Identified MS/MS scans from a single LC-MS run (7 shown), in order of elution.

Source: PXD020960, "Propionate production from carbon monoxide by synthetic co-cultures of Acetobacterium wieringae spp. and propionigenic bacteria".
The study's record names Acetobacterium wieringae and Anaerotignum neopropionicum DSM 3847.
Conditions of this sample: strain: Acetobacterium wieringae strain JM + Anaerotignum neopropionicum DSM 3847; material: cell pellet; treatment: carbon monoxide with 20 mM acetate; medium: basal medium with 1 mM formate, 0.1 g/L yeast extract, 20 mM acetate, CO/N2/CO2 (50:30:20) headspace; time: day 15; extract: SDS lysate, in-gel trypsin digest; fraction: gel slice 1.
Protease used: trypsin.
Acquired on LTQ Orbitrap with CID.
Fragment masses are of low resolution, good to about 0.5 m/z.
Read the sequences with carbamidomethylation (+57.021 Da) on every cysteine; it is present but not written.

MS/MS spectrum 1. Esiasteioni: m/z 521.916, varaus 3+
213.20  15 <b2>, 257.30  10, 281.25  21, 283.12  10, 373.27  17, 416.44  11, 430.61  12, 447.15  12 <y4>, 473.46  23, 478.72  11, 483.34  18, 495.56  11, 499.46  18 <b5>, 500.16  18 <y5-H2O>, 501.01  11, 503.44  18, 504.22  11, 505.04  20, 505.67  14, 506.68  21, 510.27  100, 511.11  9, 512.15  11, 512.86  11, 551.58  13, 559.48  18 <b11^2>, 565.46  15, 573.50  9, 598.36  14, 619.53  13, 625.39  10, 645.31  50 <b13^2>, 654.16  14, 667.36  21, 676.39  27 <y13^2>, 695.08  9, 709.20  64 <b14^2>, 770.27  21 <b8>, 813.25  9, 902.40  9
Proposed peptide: IVSKAEAAEM(ox)AGDQQ
Chance of being right: 0.90
Modifications: oxidation on M10; Formula: C63H106N18O26S; Bond coverage: 6 of 14; Neutral mass: 1562.726 Da

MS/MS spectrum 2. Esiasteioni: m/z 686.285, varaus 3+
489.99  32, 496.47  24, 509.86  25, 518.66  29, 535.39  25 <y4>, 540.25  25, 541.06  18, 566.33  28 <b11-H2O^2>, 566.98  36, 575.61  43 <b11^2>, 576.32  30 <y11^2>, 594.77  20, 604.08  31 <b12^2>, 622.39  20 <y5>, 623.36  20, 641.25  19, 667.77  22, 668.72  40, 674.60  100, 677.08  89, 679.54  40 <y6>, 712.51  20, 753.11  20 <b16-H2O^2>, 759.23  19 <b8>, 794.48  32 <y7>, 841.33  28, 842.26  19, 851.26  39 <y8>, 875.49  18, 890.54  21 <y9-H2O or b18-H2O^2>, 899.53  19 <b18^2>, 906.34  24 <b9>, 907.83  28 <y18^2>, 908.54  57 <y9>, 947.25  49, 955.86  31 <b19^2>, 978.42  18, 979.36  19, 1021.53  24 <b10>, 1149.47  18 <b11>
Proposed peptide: KDGNGDGDFDQGGDGSQM(ox)IK
Chance of being right: 0.90
Modifications: oxidation on M18; Formula: C81H125N25O36S; Bond coverage: 12 of 19; Neutral mass: 2055.833 Da

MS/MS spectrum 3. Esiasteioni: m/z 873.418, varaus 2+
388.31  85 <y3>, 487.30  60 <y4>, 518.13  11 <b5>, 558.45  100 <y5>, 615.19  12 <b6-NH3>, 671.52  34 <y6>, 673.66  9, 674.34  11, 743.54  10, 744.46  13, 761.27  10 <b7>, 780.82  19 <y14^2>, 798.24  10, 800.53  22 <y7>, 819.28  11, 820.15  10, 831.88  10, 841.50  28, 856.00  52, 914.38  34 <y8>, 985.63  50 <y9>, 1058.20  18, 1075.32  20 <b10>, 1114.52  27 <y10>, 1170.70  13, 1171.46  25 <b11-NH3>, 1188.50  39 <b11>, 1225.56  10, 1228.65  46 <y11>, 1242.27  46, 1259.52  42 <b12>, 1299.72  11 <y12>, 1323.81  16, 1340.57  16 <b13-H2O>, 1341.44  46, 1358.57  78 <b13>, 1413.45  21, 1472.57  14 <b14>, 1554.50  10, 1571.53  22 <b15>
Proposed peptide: NAM(ox)NANEANELAVNVR
Chance of being right: 0.99
Modifications: oxidation on M3; Formula: C69H116N24O27S; Bond coverage: 13 of 15; Neutral mass: 1744.821 Da

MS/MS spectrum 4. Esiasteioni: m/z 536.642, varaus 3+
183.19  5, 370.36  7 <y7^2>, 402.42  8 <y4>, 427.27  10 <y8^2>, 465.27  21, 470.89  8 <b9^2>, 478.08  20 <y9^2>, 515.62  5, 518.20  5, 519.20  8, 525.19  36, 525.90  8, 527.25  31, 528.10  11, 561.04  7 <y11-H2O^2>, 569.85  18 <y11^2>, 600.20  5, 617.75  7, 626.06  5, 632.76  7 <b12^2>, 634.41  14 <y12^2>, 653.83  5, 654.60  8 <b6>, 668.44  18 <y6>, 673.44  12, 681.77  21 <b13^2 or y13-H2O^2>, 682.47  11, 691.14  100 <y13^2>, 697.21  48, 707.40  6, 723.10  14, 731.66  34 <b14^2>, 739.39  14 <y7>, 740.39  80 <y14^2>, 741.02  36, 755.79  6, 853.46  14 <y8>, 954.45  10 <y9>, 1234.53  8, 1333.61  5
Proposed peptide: KVLEALTNAEHGVVK
Chance of being right: 0.99
Modifications: none; Formula: C71H122N20O22; Bond coverage: 11 of 14; Neutral mass: 1606.904 Da

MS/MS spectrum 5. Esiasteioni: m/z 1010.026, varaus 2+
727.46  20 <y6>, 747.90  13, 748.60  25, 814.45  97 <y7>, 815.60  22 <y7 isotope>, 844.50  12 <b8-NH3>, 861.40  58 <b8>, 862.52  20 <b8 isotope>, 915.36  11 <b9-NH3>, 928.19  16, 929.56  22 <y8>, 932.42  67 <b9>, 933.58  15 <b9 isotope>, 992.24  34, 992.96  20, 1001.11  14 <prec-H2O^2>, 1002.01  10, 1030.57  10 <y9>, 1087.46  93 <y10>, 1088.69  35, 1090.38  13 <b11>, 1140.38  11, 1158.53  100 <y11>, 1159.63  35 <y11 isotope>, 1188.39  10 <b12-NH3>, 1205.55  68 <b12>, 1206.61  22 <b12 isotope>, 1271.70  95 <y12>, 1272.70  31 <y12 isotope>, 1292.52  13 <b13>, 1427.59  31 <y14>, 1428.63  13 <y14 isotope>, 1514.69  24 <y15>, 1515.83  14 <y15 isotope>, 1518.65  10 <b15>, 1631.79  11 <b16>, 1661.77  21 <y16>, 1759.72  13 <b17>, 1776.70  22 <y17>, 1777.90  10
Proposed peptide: NKDFSGVIAGTDSPELQLK
Chance of being right: 0.99
Modifications: none; Formula: C88H143N23O31; Bond coverage: 14 of 18; Neutral mass: 2018.037 Da

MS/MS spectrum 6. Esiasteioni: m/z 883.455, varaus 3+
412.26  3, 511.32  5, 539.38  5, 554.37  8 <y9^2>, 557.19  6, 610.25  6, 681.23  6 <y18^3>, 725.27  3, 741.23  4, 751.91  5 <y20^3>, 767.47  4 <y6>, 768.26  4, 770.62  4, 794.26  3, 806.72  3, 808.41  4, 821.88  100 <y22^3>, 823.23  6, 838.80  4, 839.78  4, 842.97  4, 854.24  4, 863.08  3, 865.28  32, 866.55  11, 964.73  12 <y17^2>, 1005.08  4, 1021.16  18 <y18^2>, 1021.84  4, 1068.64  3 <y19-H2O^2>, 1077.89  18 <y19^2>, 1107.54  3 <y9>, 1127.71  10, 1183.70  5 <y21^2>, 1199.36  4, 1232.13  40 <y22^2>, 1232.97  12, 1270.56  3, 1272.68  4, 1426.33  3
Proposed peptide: NAPIVLLDEATAFADPENEHLIQK
Chance of being right: 0.90
Modifications: none; Formula: C118H186N30O39; Bond coverage: 8 of 23; Neutral mass: 2647.343 Da

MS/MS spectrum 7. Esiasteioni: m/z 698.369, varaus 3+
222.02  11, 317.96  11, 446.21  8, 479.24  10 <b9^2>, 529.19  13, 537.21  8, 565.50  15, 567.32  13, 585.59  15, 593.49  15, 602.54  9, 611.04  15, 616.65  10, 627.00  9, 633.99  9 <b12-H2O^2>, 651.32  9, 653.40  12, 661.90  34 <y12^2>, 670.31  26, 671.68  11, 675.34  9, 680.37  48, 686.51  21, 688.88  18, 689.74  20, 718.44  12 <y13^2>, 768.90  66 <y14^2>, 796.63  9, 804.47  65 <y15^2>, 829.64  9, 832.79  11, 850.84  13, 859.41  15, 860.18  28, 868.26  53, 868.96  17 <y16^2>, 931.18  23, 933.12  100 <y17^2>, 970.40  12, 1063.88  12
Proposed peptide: DLEQATIDAITLFGDKNTK
Chance of being right: 0.90
Modifications: none; Formula: C91H149N23O33; Bond coverage: 7 of 18; Neutral mass: 2092.085 Da